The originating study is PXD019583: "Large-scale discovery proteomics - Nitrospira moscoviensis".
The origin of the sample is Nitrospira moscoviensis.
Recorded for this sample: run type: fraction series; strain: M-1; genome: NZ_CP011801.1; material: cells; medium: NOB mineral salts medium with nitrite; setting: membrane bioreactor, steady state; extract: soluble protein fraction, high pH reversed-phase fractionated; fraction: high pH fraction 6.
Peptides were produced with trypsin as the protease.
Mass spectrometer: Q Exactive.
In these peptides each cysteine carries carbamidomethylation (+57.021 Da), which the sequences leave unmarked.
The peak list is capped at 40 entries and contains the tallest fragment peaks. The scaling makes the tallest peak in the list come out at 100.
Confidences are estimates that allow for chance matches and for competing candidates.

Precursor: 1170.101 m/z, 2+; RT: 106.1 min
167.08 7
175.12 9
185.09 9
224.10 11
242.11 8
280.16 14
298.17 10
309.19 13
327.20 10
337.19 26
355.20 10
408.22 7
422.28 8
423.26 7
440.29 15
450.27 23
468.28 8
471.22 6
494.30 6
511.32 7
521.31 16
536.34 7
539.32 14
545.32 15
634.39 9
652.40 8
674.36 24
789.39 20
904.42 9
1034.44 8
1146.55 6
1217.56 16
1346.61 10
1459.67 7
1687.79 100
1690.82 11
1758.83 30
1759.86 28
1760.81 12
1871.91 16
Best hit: IGPSILAPMLEALEDDEWAIR - 99%
Share of listed intensity explained: 74%
Backbone bonds with an ion: 12 of 20
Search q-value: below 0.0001
Taxon: Nitrospira moscoviensis
Precursor neutral mass: 2338.187 Da
Order taken from the database: I1-S4, P8-L10, L13-E14, W18-I20
What each peak is: 167.08 internal-PS-H2O, 175.12 y1, 185.09 internal-PS, 224.10 internal-GPS-H2O, 242.11 internal-GPS, 280.16 internal-PSI-H2O, 298.17 internal-PSI, 327.20 a4, 337.19 b4-H2O, 355.20 b4, 440.29 a5, 450.27 b5-H2O, 468.28 b5, 471.22 internal-PMLE, 545.32 y4, 634.39 b7-H2O, 652.40 b7, 674.36 y5, 789.39 y6, 904.42 y7, 1146.55 y9, 1217.56 y10, 1346.61 y11, 1687.79 y14, 1758.83 y15, 1871.91 y16